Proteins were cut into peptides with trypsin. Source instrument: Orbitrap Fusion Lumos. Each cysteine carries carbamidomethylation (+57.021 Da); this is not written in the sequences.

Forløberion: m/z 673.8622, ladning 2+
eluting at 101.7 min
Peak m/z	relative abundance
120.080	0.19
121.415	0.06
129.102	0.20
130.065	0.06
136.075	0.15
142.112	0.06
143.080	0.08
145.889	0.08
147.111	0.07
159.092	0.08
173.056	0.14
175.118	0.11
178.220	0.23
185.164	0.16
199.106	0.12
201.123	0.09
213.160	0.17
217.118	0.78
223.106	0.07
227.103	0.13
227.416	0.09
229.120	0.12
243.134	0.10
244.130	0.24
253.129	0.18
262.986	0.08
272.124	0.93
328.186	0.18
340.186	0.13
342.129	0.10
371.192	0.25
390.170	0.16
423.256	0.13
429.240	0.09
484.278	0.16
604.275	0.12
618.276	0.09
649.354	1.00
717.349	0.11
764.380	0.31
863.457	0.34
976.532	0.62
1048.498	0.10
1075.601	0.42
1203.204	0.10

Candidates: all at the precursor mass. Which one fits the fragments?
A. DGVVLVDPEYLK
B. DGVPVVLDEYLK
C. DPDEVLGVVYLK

DGVVLVDPEYLK, labeled A. Matches among the b and y ions: 11 for A, 5 for B and 2 for C.

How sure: almost certain
Annotation: 129.102 is y1-H2O; 136.075 is imm Y; 147.111 is y1; 173.056 is b2; 185.164 is internal-VL-CO; 199.106 is internal-PE-CO; 213.160 is internal-VL; 227.103 is internal-PE; 244.130 is a3; 272.124 is b3; 328.186 is internal-LVD; 342.129 is internal-DPE; 371.192 is b4; 423.256 is y3; 484.278 is b5; 649.354 is y5; 764.380 is y6; 863.457 is y7; 976.532 is y8; 1075.601 is y9